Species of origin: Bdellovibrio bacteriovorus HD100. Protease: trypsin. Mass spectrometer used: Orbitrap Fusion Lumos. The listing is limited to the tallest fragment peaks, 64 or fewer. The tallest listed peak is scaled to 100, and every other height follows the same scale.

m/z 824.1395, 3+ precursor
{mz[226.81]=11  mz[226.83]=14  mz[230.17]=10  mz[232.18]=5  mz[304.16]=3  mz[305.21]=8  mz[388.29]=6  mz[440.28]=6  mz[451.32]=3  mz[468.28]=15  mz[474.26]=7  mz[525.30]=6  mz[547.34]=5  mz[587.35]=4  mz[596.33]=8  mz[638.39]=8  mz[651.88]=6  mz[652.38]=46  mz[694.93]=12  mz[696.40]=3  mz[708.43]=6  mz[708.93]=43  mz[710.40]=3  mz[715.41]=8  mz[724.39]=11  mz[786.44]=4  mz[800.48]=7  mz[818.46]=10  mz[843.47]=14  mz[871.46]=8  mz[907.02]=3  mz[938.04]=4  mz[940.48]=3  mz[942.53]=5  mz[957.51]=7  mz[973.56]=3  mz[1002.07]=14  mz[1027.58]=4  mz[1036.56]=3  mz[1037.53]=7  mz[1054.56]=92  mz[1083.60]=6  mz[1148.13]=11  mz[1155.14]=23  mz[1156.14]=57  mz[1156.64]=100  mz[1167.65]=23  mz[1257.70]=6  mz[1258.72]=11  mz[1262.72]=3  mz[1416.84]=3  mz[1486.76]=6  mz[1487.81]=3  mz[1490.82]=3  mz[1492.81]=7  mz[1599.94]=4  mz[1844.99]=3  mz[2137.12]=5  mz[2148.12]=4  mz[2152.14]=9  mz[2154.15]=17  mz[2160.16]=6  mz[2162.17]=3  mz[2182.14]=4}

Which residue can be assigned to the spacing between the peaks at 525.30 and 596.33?
Gap: 71.03 | Match: alanine (A) | Residue mass: 71.04

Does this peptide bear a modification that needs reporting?
Yes (a TMTpro tag on the N-terminus and a TMTpro tag on K6).

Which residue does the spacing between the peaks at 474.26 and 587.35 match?
Here the gap is 113.09, a match for leucine or isoleucine (L/I) with its residue mass of 113.08.

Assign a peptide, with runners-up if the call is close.
(+304.21)-YGAQFK(+304.21)LPNGAGALGIER, probability 0.99

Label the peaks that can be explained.
* 1054.56 = y11
* 652.38 = b6++
* 708.93 = b7++
* 1167.65 = y12
* 468.28 = b1
* 1002.07 = y17++
* 843.47 = y9
* 724.39 = b4
* 818.46 = precursor-NH3+++
* 305.21 = cleaved tag
* 596.33 = b3
* 871.46 = b5
* 715.41 = y7
* 800.48 = y13++
* 957.51 = y10
* 474.26 = y4
* 1037.53 = y11-NH3
* 525.30 = b2
* 440.28 = a1
* 942.53 = b13++
* 1599.94 = y13
* 938.04 = y15++
* 587.35 = y5
* 1027.58 = b15++
* 786.44 = y8
* 973.56 = y16++
* 696.40 = a4
* 1416.84 = b7
* 940.48 = y10-NH3
* 304.16 = y2
* 907.02 = b12++